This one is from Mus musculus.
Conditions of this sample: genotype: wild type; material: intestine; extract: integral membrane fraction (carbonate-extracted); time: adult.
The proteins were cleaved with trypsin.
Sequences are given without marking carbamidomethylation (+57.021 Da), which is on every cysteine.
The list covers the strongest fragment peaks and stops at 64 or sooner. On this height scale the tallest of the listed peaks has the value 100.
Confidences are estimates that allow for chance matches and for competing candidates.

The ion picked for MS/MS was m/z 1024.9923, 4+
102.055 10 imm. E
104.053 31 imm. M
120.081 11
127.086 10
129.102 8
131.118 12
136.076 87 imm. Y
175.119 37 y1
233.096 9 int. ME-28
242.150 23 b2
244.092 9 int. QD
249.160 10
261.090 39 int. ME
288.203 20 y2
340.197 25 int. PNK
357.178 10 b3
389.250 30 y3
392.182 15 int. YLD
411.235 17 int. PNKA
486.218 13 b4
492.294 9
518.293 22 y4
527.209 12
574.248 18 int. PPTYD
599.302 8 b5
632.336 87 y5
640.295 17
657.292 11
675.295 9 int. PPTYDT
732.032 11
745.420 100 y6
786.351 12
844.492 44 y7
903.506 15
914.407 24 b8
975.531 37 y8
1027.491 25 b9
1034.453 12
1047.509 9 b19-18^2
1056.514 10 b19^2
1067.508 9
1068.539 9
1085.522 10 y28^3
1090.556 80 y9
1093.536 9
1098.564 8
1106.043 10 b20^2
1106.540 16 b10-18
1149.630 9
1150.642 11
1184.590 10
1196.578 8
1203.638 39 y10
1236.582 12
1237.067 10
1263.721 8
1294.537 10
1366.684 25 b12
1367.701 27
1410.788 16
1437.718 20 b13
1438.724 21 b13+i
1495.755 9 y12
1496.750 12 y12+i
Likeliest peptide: LQDEIDEALPNKAPPTYDTVMEMEYLDMVLNETLR
Estimated probability: 99%
Mods: none | Chemical formula: C178H282N42O62S3 | Calculated monoisotopic mass: 4095.9367 Da | Explained intensity: 77% | Taxon: Mus musculus